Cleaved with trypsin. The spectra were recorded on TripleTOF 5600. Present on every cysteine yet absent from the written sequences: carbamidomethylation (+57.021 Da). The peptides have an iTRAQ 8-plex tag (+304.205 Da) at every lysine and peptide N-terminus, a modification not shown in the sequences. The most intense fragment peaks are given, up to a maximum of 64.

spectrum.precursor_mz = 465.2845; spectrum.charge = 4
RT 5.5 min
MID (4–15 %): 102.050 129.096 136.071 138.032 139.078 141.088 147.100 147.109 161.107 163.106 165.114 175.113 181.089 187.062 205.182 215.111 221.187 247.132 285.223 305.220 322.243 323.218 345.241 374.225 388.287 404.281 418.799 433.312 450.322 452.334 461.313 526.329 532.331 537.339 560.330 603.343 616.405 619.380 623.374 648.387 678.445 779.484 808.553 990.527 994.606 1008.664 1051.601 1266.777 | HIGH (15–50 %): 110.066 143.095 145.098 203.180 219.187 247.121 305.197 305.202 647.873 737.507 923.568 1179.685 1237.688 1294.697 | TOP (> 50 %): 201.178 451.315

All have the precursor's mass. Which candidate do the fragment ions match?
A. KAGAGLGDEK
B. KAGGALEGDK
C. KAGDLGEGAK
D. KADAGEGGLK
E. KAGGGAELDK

D
Counting the matched b and y ions gives 3 for A, 4 for B, 3 for C, 10 for D and 4 for E.

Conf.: secure, 99%
Explained peaks: 451.32 y1; 526.33 b5^2; 647.87 b8^2; 678.45 y4; 737.51 b1; 808.55 b2; 923.57 b3; 994.61 b4; 1237.69 b7; 1294.70 b8